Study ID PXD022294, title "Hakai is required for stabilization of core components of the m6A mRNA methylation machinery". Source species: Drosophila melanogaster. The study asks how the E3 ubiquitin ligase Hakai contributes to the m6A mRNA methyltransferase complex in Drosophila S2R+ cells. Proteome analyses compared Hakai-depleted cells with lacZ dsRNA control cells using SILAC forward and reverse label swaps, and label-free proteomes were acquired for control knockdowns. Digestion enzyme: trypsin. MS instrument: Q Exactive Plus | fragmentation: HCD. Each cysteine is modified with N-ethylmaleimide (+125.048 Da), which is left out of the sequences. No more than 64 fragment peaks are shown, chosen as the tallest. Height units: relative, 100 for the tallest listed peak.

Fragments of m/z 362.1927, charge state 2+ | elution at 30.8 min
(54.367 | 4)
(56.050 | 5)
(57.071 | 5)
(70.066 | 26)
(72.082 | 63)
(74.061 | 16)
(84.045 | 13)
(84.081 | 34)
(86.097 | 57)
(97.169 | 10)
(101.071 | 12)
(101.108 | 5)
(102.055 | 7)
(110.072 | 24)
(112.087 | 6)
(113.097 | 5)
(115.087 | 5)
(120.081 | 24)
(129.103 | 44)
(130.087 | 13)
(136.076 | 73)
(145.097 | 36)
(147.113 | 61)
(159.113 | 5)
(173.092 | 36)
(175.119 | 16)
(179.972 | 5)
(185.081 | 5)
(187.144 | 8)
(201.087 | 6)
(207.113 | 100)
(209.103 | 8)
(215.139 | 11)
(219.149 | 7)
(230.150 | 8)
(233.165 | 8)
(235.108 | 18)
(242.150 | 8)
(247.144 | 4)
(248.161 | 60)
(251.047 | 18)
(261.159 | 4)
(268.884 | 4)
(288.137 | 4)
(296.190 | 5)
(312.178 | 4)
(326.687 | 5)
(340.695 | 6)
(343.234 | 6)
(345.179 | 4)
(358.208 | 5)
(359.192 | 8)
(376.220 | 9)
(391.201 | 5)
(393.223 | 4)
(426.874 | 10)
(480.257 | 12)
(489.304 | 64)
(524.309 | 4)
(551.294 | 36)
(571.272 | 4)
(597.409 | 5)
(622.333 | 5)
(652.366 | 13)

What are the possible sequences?
TAASFAR (0.98)

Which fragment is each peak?
74.06 a1; 112.09 imm. R-NH3; 120.08 imm. F; 145.10 a2; 173.09 b2; 175.12 y1; 393.22 y3; 480.26 y4; 551.29 y5; 622.33 y6

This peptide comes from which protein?
Coatomer subunit alpha (alphaCOP, O77285), residues 1130 to 1136.

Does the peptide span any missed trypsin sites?
Zero missed sites.